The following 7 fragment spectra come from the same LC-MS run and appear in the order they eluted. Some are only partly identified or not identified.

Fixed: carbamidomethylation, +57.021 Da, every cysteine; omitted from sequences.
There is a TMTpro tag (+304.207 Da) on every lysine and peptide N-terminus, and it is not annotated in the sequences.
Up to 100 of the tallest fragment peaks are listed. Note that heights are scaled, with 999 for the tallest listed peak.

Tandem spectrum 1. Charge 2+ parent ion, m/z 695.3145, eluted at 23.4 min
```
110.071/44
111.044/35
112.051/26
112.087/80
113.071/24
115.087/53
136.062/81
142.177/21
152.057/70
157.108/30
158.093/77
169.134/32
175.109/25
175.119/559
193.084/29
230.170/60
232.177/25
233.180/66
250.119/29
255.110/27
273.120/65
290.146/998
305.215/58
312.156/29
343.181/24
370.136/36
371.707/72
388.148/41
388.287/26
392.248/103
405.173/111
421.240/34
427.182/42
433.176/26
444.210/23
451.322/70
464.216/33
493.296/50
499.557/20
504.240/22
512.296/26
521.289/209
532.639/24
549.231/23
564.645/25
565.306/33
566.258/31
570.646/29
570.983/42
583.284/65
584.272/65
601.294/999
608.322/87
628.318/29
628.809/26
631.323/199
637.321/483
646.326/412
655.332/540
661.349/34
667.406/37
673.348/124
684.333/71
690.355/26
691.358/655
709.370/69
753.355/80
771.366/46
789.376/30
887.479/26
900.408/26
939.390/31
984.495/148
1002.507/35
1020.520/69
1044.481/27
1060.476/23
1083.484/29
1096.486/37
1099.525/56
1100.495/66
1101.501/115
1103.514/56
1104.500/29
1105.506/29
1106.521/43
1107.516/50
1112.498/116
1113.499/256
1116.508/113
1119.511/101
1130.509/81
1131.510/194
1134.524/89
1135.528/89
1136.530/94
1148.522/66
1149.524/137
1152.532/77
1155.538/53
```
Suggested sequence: SEST(ph)PVDDR
P(correct): 99%
Calculated monoisotopic mass: 1388.6145 Da | Protein: Probable ATP-dependent RNA helicase DDX20 (DDX20, Q9UHI6) | Taxon: Homo sapiens
Fragment ions:
m/z 112.087: imm R-17
m/z 157.108: y1-18
m/z 158.093: y1-17
m/z 175.119: y1
m/z 273.120: y2-17
m/z 290.146: y2
m/z 305.215: cleaved tag
m/z 312.156: internal PVD
m/z 388.148: y3-17
m/z 392.248: b1
m/z 405.173: y3
m/z 427.182: internal PVDD
m/z 493.296: a2
m/z 504.240: y4
m/z 521.289: b2
m/z 583.284: y5-18
m/z 584.272: y5-17
m/z 601.294: y5
m/z 608.322: b3
m/z 646.326: precursor-98(2+)
m/z 684.333: y6-98
m/z 691.358: b4-98
m/z 771.366: y7-98
m/z 887.479: b6-98
m/z 900.408: y8-98
m/z 1002.507: b7-98

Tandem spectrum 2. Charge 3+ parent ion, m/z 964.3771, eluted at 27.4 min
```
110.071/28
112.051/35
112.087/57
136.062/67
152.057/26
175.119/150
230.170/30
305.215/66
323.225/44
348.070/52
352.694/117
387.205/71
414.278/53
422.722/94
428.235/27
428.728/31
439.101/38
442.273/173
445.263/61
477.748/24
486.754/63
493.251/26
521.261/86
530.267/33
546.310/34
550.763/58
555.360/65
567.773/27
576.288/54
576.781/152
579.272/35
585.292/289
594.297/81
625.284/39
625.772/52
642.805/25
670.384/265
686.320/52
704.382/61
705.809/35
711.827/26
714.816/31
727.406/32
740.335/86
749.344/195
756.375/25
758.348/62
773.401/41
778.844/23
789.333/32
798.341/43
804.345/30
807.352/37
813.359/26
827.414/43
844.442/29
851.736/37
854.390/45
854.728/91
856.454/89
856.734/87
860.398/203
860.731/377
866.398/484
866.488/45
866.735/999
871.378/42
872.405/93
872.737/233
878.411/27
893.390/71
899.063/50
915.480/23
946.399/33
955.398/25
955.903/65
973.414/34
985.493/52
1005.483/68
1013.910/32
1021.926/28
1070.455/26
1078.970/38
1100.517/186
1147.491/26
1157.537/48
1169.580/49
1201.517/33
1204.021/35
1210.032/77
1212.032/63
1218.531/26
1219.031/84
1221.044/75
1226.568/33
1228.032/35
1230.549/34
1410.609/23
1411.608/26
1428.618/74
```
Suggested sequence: HLDGEEDGSS(ph)DQS(ph)QAS(ph)GTTGGRR
P(correct): 55%
Alternatives: HLDGEEDGS(ph)SDQS(ph)QAS(ph)GTTGGRR (confidence 25%); HLDGEEDGS(ph)S(ph)DQSQAS(ph)GTTGGRR (confidence 10%)
Protein: Melanoma-associated antigen D2 (MAGED2, Q9UNF1) | Taxon: Homo sapiens
Fragment ions (best match):
m/z 110.071: imm H
m/z 112.087: imm R-17
m/z 175.119: y1
m/z 305.215: cleaved tag
m/z 352.694: y7(2+)
m/z 387.205: y8-98(2+)
m/z 414.278: a1
m/z 422.722: y9-98(2+)
m/z 428.235: y4-17
m/z 428.728: b5(2+)
m/z 442.273: b1
m/z 445.263: y4
m/z 486.754: y10-98(2+)
m/z 493.251: b6(2+)
m/z 546.310: y5
m/z 550.763: b7(2+)
m/z 555.360: b2
m/z 579.272: b8(2+)
m/z 670.384: b3
m/z 704.382: y7
m/z 714.816: b11-98(2+)
m/z 727.406: b4
m/z 773.401: y8-98
m/z 778.844: b12-98(2+)
m/z 844.442: y9-98
m/z 856.454: b5
m/z 871.378: y8
m/z 985.493: b6
m/z 1100.517: b7
m/z 1157.537: b8
m/z 1226.568: b9-18
m/z 1428.618: b11-98

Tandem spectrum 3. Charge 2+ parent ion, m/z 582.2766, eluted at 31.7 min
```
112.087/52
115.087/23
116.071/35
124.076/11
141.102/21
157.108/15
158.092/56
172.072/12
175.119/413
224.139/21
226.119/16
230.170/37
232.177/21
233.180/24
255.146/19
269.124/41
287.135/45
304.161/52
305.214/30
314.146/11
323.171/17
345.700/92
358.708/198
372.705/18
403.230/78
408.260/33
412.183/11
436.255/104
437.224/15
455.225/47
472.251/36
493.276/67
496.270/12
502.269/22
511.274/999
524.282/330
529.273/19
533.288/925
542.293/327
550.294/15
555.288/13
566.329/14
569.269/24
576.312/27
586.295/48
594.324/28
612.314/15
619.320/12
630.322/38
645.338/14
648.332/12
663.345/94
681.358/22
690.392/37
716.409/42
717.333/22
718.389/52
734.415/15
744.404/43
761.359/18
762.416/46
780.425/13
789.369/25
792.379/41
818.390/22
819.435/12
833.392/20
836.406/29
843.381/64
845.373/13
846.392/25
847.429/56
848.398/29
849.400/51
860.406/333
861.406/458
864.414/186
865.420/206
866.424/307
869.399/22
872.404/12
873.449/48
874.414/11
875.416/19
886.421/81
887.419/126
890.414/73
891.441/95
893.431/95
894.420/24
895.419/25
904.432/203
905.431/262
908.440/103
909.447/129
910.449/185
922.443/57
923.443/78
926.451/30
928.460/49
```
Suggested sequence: MGTS(ph)VER
P(correct): 98%
Calculated monoisotopic mass: 1162.5378 Da | Protein: Pyruvate dehydrogenase E1 component subunit alpha, somatic form, mitochondrial (PDHA1, P08559) | Taxon: Homo sapiens
Fragment ions:
m/z 112.087: imm R-17
m/z 157.108: y1-18
m/z 158.092: y1-17
m/z 175.119: y1
m/z 287.135: y2-17
m/z 304.161: y2
m/z 305.214: cleaved tag
m/z 403.230: y3
m/z 408.260: a1
m/z 436.255: b1
m/z 472.251: y4-98
m/z 493.276: b2
m/z 533.288: precursor-98(2+)
m/z 566.329: a3
m/z 576.312: b3-18
m/z 594.324: b3
m/z 630.322: y6-98
m/z 663.345: b4-98
m/z 762.416: b5-98

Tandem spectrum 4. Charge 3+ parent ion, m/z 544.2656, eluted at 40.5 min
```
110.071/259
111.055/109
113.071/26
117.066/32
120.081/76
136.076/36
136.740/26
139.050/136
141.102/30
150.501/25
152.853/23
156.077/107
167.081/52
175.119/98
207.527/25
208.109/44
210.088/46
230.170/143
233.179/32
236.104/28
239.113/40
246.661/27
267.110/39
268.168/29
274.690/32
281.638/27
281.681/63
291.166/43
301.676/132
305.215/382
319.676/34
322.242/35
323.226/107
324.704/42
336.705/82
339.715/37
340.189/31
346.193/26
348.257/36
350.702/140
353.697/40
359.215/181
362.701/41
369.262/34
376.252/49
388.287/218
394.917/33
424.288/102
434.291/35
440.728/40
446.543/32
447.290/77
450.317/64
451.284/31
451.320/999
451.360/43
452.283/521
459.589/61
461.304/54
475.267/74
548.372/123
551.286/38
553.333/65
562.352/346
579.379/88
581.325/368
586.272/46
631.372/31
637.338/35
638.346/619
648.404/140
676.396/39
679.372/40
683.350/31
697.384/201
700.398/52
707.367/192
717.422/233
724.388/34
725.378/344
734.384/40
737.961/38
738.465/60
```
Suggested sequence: FEGSCS(ph)QK
P(correct): 99%
Calculated monoisotopic mass: 1629.7719 Da | Protein: 17S U2 SnRNP complex component HTATSF1 (HTATSF1, O43719) | Taxon: Homo sapiens
Fragment ions:
m/z 120.081: imm F
m/z 281.681: y2-17(2+)
m/z 305.215: cleaved tag
m/z 324.704: y3-98(2+)
m/z 424.288: a1
m/z 434.291: y1-17
m/z 451.320: y1
m/z 452.283: b1
m/z 553.333: a2
m/z 562.352: y2-17
m/z 579.379: y2
m/z 581.325: b2
m/z 638.346: b3
m/z 648.404: y3-98
m/z 697.384: a4
m/z 707.367: b4-18
m/z 725.378: b4

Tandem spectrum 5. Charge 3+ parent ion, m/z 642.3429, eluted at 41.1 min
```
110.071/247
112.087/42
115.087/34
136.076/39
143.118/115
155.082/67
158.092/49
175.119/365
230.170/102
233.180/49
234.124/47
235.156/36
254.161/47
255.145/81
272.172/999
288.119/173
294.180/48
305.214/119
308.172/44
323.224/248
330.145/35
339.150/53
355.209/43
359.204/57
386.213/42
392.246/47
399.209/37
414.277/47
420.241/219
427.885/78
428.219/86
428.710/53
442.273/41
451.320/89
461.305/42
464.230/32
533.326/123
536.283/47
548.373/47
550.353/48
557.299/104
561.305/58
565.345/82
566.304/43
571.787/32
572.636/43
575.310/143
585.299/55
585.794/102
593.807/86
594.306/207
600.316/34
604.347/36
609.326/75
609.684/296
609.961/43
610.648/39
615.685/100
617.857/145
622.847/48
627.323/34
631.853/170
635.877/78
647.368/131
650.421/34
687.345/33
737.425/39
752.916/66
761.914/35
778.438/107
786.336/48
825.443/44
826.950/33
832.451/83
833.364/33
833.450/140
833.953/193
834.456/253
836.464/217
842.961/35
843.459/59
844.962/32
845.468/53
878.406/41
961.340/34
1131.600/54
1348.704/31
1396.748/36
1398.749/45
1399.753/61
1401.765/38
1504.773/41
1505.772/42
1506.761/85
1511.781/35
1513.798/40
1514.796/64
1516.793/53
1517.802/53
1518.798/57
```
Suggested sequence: DLNQY(ph)RADIK isolated at M+1
P(correct): 30%
Alternatives: another sequence or form (confidence 70%)
Fragment ions:
m/z 112.087: imm R-17
m/z 136.076: imm Y
m/z 305.214: cleaved tag
m/z 392.246: a1
m/z 420.241: b1
m/z 451.320: y1
m/z 533.326: b2
m/z 647.368: b3
m/z 687.345: y8-18(2+)
m/z 1504.773: y9
m/z 1505.772: y9 iso1

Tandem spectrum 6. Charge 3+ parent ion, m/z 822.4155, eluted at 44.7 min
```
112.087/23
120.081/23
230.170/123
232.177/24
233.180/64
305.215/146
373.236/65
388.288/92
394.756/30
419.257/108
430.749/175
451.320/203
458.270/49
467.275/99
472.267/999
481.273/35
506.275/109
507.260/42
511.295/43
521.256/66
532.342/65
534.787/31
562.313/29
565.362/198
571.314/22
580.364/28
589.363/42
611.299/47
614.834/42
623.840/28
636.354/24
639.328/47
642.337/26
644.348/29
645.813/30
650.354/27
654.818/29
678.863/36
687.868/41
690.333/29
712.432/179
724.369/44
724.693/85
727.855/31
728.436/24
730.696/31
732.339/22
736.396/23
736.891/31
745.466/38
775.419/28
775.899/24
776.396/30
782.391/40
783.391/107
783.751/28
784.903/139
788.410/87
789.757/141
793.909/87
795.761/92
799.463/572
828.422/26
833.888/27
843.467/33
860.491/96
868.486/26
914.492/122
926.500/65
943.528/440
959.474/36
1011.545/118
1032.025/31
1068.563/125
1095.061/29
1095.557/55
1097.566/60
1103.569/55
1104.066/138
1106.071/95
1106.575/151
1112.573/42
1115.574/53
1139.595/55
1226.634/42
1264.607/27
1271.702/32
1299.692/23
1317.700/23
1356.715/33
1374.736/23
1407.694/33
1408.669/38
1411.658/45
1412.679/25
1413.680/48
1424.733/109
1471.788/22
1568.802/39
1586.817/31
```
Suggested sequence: NIGRDT(ph)PTSAGPNSFNK isolated at M+1
P(correct): 70%
Alternatives: NIGRDTPTSAGPN(deam)S(ph)FNK (confidence 20%)
Protein: PEST proteolytic signal-containing nuclear protein (PCNP, Q8WW12) | Taxon: Homo sapiens
Fragment ions (best match):
m/z 112.087: imm R-17
m/z 120.081: imm F
m/z 305.215: cleaved tag
m/z 373.236: b4(2+)
m/z 419.257: b1
m/z 430.749: b5(2+)
m/z 451.320: y1
m/z 472.267: b6-98(2+)
m/z 521.256: b6(2+)
m/z 532.342: b2
m/z 565.362: y2
m/z 571.314: b8-98(2+)
m/z 589.363: b3
m/z 611.299: b8-18(2+)
m/z 614.834: b9-98(2+)
m/z 650.354: b10-98(2+)
m/z 654.818: b9-18(2+)
m/z 678.863: b11-98(2+)
m/z 690.333: b10-18(2+)
m/z 712.432: y3
m/z 727.855: b11(2+)
m/z 728.436: b4-17
m/z 745.466: b4
m/z 799.463: y4
m/z 843.467: b5-17
m/z 860.491: b5
m/z 943.528: b6-98
m/z 1299.692: b10-98
m/z 1356.715: b11-98

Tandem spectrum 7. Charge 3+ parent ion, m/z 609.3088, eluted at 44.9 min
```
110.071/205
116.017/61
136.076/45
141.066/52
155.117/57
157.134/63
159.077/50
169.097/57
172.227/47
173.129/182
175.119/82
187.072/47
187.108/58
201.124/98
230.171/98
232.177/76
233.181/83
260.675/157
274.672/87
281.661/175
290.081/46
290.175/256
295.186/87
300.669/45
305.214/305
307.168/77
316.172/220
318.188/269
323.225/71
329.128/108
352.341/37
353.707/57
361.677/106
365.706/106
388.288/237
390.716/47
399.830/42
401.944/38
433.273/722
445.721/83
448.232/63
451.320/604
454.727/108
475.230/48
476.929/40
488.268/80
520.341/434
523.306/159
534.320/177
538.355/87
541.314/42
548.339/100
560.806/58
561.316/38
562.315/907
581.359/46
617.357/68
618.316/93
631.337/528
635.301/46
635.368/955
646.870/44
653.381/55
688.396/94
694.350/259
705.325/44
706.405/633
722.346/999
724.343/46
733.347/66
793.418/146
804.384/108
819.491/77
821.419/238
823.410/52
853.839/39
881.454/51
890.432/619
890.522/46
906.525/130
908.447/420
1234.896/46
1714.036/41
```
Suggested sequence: QECVSLADS(ph)K isolated at M+1
P(correct): 99%
Calculated monoisotopic mass: 1823.8986 Da | Protein: E3 ubiquitin-protein ligase DTX3L (DTX3L, Q8TDB6) | Taxon: Homo sapiens
Fragment ions:
m/z 159.077: internal AD-28
m/z 169.097: internal VS-18
m/z 173.129: internal SL-28
m/z 187.072: internal AD
m/z 187.108: internal VS
m/z 201.124: internal SL
m/z 260.675: y2-98(2+)
m/z 290.081: internal EC
m/z 305.214: cleaved tag
m/z 318.188: y3-98(2+)
m/z 353.707: y4-98(2+)
m/z 433.273: b1
m/z 451.320: y1
m/z 520.341: y2-98
m/z 534.320: a2
m/z 562.315: b2
m/z 618.316: y2
m/z 635.368: y3-98
m/z 694.350: a3
m/z 705.325: b3-17
m/z 706.405: y4-98
m/z 722.346: b3
m/z 733.347: y3
m/z 793.418: a4
m/z 804.384: y4
m/z 819.491: y5-98
m/z 821.419: b4
m/z 890.432: b5-18
m/z 906.525: y6-98
m/z 908.447: b5

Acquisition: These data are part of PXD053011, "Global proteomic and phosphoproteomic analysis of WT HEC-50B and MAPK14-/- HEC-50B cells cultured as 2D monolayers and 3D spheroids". Sample source (organism): Homo sapiens. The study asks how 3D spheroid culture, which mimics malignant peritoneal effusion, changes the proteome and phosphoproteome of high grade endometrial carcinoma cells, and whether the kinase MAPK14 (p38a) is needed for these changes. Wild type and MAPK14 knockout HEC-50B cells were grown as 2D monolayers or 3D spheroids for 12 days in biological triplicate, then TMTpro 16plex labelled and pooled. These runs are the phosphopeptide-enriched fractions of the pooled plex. Sample details: strain: HEC-50B; material: cells; time: 12 days culture; extract: phosphopeptides (Fe-NTA enrichment); mixed conditions: wild type and MAPK14 knockout, 2D monolayer and 3D spheroid; fraction: 1. Proteins were proteolysed with trypsin. Instrument = Orbitrap Exploris 480; fragmentation = HCD.